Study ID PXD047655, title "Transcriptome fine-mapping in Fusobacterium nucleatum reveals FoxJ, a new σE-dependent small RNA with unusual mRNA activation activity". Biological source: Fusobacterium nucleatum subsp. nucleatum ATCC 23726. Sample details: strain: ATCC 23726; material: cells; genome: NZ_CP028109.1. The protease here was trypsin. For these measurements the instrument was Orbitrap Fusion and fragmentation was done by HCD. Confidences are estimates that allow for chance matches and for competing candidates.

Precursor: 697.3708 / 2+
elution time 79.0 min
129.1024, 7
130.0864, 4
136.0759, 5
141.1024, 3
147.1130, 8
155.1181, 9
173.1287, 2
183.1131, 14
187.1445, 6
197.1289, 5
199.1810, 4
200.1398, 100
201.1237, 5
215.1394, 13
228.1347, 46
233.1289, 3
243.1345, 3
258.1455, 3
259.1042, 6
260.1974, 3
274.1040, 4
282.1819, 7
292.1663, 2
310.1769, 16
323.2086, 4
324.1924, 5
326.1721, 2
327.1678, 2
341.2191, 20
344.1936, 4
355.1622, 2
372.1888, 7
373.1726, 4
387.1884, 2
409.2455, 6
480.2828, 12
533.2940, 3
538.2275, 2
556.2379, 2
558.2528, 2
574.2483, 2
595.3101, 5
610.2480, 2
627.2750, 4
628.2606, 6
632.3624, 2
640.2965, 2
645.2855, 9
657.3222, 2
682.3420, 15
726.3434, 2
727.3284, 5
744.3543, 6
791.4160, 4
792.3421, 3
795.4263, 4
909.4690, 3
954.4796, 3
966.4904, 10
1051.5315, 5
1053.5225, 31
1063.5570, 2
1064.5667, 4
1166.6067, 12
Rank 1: NLISGNISDAVYK
How sure: 99%
Other possibilities: none found
Formula: C61H100N16O21
Precursor mass error: +1.5 ppm
Explained intensity: 72%
Bonds covered: 11 of 12
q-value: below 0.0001
Measured neutral mass: 1392.727 Da
Order taken from the database: N1-L2
Peak identities: 129.1024 -> y1-H2O, 130.0864 -> y1-NH3, 136.0759 -> Imm-Y, 147.1130 -> y1, 173.1287 -> internal-IS-CO, 183.1131 -> internal-IS-H2O, 200.1398 -> a2, 201.1237 -> internal-IS, 228.1347 -> b2, 258.1455 -> internal-ISG, 259.1042 -> internal-SGN, 274.1040 -> internal-SDA, 292.1663 -> y2-H2O, 310.1769 -> y2, 323.2086 -> b3-H2O, 324.1924 -> b3-NH3, 341.2191 -> b3, 372.1888 -> internal-ISGN, 373.1726 -> internal-SDAV, 387.1884 -> internal-ISDA, 409.2455 -> y3, 480.2828 -> y4, 595.3101 -> y5, 682.3420 -> y6, 795.4263 -> y7, 909.4690 -> y8, 966.4904 -> y9, 1053.5225 -> y10, 1166.6067 -> y11